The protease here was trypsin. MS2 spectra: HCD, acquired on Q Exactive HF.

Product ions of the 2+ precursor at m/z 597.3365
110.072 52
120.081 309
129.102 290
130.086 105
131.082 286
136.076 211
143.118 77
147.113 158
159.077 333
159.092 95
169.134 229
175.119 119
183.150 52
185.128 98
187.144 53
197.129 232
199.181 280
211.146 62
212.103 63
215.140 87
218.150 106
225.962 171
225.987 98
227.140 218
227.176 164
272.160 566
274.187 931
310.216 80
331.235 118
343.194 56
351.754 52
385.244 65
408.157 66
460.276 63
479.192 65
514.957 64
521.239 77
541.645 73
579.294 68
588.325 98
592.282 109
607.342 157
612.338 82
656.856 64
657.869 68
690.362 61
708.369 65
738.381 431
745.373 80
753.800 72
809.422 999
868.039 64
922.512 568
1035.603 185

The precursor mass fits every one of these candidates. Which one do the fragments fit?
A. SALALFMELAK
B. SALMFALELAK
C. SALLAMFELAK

Option C. For the b and y ions, the match counts are 10 for A, 8 for B and 12 for C.

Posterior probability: 99%
Labelled peaks: 147.11 y1, 218.15 y2, 331.24 y3, 460.28 y4, 607.34 y5, 738.38 y6, 809.42 y7, 922.51 y8, 1035.60 y9, 159.08 b2, 272.16 b3, 385.24 b4, 129.10 y1-H2O, 130.09 y1-NH3, 131.08 a2, 588.33 prec-H2O 2+, 185.13 int. AL, 199.18 int. LL-CO, 227.18 int. LL, 408.16 int. MFE, 479.19 int. AMFE, 521.24 int. MFEL, 120.08 imm F